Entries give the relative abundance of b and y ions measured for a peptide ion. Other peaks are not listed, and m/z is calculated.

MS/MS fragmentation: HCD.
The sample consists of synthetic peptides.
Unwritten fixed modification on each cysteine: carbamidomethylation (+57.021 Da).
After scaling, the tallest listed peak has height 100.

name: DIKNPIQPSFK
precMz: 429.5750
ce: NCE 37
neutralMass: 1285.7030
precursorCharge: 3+
moz: [147.113, 229.118, 239.637, 294.181, 341.200, 357.213, 381.213, 471.256, 478.266, 568.309, 606.325, 681.393, 816.461]
intensity: [49, 9, 6, 41, 1, 22, 37, 100, 50, 16, 3, 3, 3]
ann: ["y1", "b2", "y4++", "y2", "b6++", "b3", "y3", "b4", "y4", "b5", "y5", "b6", "y7"]

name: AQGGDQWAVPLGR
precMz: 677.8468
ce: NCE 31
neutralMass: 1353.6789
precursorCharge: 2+
moz: [175.119, 200.103, 232.140, 257.124, 345.224, 429.173, 442.277, 541.346, 557.231, 612.383, 743.311, 798.462, 814.348, 913.416, 926.521, 1041.548, 1098.569, 1155.591]
intensity: [3, 17, 6, 3, 2, 3, 100, 19, 2, 33, 3, 24, 4, 4, 13, 5, 7, 44]
ann: ["y1", "b2", "y2", "b3", "y3", "b5", "y4", "y5", "b6", "y6", "b7", "y7", "b8", "b9", "y8", "y9", "y10", "y11"]

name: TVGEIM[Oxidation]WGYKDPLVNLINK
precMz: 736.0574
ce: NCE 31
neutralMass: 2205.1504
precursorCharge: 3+
moz: [147.113, 201.123, 258.145, 261.156, 374.240, 387.187, 455.790, 487.324, 577.351, 601.367, 647.307, 687.393, 700.435, 780.433, 803.403, 813.519, 853.950, 860.424, 910.572, 975.014, 1003.524, 1025.599, 1153.694, 1316.757, 1373.779, 1559.858]
intensity: [14, 79, 12, 58, 23, 7, 6, 11, 2, 27, 4, 3, 14, 16, 3, 3, 18, 3, 45, 6, 100, 15, 9, 5, 15, 9]
ann: ["y1", "b2", "b3", "y2", "y3", "b4", "y8++", "y4", "y10++", "y5", "b6", "y12++", "y6", "y13++", "b14++", "y7", "y14++", "b15++", "y8", "y16++", "y17++", "y9", "y10", "y11", "y12", "y13"]

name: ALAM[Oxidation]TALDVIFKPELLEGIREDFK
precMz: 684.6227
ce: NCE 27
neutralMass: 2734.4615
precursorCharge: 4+
moz: [147.113, 185.128, 256.166, 294.181, 403.201, 432.732, 504.249, 525.291, 574.314, 575.286, 610.338, 612.008, 645.031, 683.374, 688.370, 721.068, 723.385, 744.747, 778.430, 787.433, 803.397, 814.770, 815.450, 827.442, 851.121, 860.967, 864.457, 888.815, 902.465, 917.509, 967.043, 1015.549, 1021.566, 1024.557, 1081.099, 1116.617, 1167.141, 1445.763]
intensity: [5, 60, 22, 60, 8, 4, 5, 1, 2, 2, 1, 2, 10, 7, 1, 19, 22, 25, 70, 8, 4, 13, 11, 41, 100, 18, 4, 1, 4, 16, 7, 1, 7, 16, 11, 6, 13, 2]
ann: ["y1", "b2", "b3", "y2", "b4", "y7++", "b5", "y13+++", "y14+++", "b6", "y10++", "y15+++", "y16+++", "y17+++", "b7", "y18+++", "y12++", "y19+++", "y20+++", "y13++", "b8", "b22+++", "b15++", "y21+++", "y22+++", "y14++", "y7", "y23+++", "b9", "y15++", "y16++", "b10", "b19++", "y17++", "y18++", "y19++", "y20++", "y12"]

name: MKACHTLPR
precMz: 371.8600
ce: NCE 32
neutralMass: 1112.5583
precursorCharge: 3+
moz: [175.119, 260.143, 272.172, 312.185, 385.256, 392.200, 427.719, 486.303, 491.766, 623.362, 783.393, 854.430]
intensity: [51, 4, 66, 46, 36, 25, 21, 100, 41, 57, 27, 25]
ann: ["y1", "b2", "y2", "y5++", "y3", "y6++", "y7++", "y4", "y8++", "y5", "y6", "y7"]

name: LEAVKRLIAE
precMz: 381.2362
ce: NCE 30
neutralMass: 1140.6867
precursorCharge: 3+
moz: [148.060, 219.098, 243.134, 314.171, 332.182, 349.221, 365.235, 405.763, 414.769, 450.287, 462.305, 514.809, 601.367, 697.436, 729.462, 810.520, 828.530, 899.567]
intensity: [100, 55, 43, 11, 1, 11, 19, 12, 27, 78, 3, 73, 23, 8, 55, 18, 20, 2]
ann: ["y1", "y2", "b2", "b3", "y3", "b6++", "y6++", "b7++", "y7++", "y8++", "b8++", "y9++", "y5", "b6", "y6", "b7", "y7", "y8"]

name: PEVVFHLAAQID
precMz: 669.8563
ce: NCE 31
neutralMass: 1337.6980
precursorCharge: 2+
moz: [134.045, 227.103, 247.129, 326.171, 355.187, 375.187, 411.729, 425.239, 447.248, 482.766, 546.795, 572.308, 603.338, 709.367, 767.405, 822.451, 893.488, 914.473, 964.525, 1013.541, 1092.584, 1112.610, 1241.652]
intensity: [12, 79, 45, 35, 18, 5, 18, 14, 45, 58, 100, 9, 6, 24, 18, 30, 27, 8, 46, 9, 70, 13, 7]
ann: ["y1", "b2", "y2", "b3", "b6++", "y3", "b7++", "b4", "b8++", "b9++", "b10++", "b5", "b11++", "b6", "y7", "b7", "b8", "y8", "b9", "y9", "b10", "y10", "y11"]

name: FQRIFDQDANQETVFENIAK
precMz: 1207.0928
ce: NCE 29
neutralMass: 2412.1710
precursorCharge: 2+
moz: [147.113, 218.150, 331.234, 432.235, 445.277, 545.319, 574.320, 692.388, 721.388, 797.368, 807.415, 820.456, 846.902, 921.504, 935.473, 984.958, 1041.979, 1050.500, 1098.521, 1121.537, 1235.580, 1292.648, 1363.685, 1492.682, 1593.729, 1606.771, 1692.798, 1839.866, 1868.866, 1968.909]
intensity: [9, 36, 22, 12, 37, 14, 24, 16, 47, 18, 100, 14, 9, 13, 14, 9, 17, 77, 53, 27, 13, 11, 42, 34, 15, 39, 39, 9, 8, 21]
ann: ["y1", "y2", "y3", "b3", "y4", "b4", "y5", "b5", "y6", "b13++", "b6", "y7", "b14++", "y8", "b7", "b16++", "b17++", "b8", "b18++", "b9", "b10", "y11", "y12", "b12", "b13", "y14", "b14", "b15", "y16", "b16"]

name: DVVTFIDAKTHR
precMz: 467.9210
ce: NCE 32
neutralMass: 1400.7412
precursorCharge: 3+
moz: [175.119, 215.103, 306.682, 312.178, 314.171, 364.196, 413.226, 420.738, 494.272, 495.269, 541.320, 544.796, 545.793, 594.330, 612.358, 727.385, 840.469, 987.537, 989.530, 1088.585]
intensity: [27, 44, 10, 7, 3, 15, 25, 26, 50, 5, 17, 65, 9, 36, 44, 100, 52, 29, 3, 5]
ann: ["y1", "b2", "y5++", "y2", "b3", "y6++", "y3", "y7++", "y8++", "b9++", "y4", "y9++", "b10++", "y10++", "y5", "y6", "y7", "y8", "b9", "y9"]

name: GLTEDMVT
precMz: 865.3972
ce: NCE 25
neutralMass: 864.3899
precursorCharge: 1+
moz: [171.113, 219.134, 272.160, 401.203, 516.230, 594.244, 647.271, 695.292, 746.339]
intensity: [6, 5, 23, 9, 36, 5, 89, 5, 100]
ann: ["b2", "y2", "b3", "b4", "b5", "y5", "b6", "y6", "b7"]

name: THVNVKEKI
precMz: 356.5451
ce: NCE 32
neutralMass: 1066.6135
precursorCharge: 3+
moz: [132.102, 239.114, 260.197, 276.150, 308.705, 338.182, 340.198, 365.727, 389.239, 404.719, 415.261, 452.225, 468.767, 483.790, 517.334, 551.294, 616.403, 679.389, 730.446, 808.431, 829.514]
intensity: [17, 100, 25, 8, 2, 42, 1, 3, 13, 3, 4, 33, 3, 6, 28, 13, 7, 2, 10, 1, 2]
ann: ["y1", "b2", "y2", "b5++", "y5++", "b3", "b6++", "y6++", "y3", "b7++", "y7++", "b4", "b8++", "y8++", "y4", "b5", "y5", "b6", "y6", "b7", "y7"]

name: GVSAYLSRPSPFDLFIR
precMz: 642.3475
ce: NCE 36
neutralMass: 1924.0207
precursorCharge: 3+
moz: [157.097, 175.119, 244.129, 288.203, 315.166, 435.271, 454.255, 478.230, 546.298, 548.355, 591.314, 624.348, 663.382, 667.864, 678.346, 724.406, 805.938, 810.451, 834.447, 841.457, 875.962, 884.973, 907.504, 994.536, 1018.532, 1091.588]
intensity: [41, 28, 15, 4, 3, 5, 4, 3, 4, 67, 4, 5, 8, 37, 9, 61, 92, 5, 3, 29, 7, 100, 11, 5, 1, 45]
ann: ["b2", "y1", "b3", "y2", "b4", "y3", "y7++", "b5", "y9++", "y4", "b6", "y10++", "y5", "y11++", "b7", "y12++", "y13++", "y6", "b8", "y14++", "b16++", "y15++", "y7", "y8", "b10", "y9"]

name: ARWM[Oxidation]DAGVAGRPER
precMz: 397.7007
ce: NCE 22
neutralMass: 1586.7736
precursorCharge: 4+
moz: [175.119, 228.146, 281.134, 307.672, 338.647, 343.191, 374.166, 392.725, 401.214, 402.677, 414.225, 421.236, 454.219, 456.754, 506.253, 514.268, 561.260, 676.287, 804.346]
intensity: [2, 3, 2, 3, 10, 28, 4, 12, 1, 1, 2, 100, 2, 14, 2, 16, 2, 12, 3]
ann: ["y1", "b2", "b4++", "y5++", "b5++", "y6++", "b6++", "y7++", "y3", "b7++", "b3", "y8++", "y12+++", "y9++", "y13+++", "y10++", "b4", "b5", "b7"]